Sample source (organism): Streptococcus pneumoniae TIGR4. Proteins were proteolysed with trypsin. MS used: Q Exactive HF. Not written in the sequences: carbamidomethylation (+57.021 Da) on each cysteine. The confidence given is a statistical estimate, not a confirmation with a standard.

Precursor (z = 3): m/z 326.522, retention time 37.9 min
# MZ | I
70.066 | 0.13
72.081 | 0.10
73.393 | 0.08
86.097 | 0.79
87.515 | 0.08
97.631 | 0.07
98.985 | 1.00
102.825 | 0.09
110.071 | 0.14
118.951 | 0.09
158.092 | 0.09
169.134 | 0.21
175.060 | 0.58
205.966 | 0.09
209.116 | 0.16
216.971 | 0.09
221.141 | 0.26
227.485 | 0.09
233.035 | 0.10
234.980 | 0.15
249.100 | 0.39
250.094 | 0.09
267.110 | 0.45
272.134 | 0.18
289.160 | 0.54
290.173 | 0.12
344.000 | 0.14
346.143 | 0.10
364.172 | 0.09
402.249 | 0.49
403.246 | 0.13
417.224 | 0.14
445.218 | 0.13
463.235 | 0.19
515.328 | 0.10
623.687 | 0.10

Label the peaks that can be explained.
86.097 imm L/I, 289.160 y2, 402.249 y3, 267.110 b2, 249.100 b2-H2O, 463.235 b4, 272.134 y2-NH3, 110.071 imm H, 445.218 b4-H2O, 70.066 imm P, 515.328 y4, 72.081 imm V, 158.092 y1-NH3

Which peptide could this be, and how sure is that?
EHPVLLNR, 0.99

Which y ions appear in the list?
y2, y3 and y4.

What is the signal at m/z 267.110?
That peak, m/z 267.110, is b2: the first 2 residues (EH), charge 1+.